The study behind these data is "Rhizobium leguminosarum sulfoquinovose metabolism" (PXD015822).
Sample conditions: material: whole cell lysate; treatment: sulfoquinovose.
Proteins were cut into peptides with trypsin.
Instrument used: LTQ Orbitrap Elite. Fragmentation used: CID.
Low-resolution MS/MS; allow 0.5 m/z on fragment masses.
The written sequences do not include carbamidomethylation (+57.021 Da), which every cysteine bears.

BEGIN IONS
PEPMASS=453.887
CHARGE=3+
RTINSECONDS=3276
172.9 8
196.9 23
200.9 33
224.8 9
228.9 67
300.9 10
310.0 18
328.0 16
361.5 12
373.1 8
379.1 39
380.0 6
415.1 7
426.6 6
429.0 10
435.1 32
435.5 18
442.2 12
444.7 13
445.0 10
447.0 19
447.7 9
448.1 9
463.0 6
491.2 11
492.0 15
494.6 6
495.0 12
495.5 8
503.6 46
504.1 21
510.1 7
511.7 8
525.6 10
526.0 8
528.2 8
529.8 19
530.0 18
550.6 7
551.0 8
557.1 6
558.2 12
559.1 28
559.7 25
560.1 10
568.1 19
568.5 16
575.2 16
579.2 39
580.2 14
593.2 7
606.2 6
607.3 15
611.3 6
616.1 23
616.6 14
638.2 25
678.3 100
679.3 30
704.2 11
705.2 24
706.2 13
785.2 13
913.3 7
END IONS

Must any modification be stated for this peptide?
Yes, the peptide is modified: cyclisation to pyroglutamate on the N-terminus.

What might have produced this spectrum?
[-17.0265]-QIEHFFQHYK
Conf.: confident

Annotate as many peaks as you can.
b2 224.8
y2 310.0
y5++ 361.5
y8+++ 379.1
y3-H2O 429.0
y6++ 435.1
y3 447.0
a4 463.0
b4 491.2
y7++ 503.6
b8++ 525.6
y4-H2O 557.1
y4-NH3 558.2
y8++ 568.1
y4 575.2
b9++ 607.3
b5 638.2
b6 785.2
b7 913.3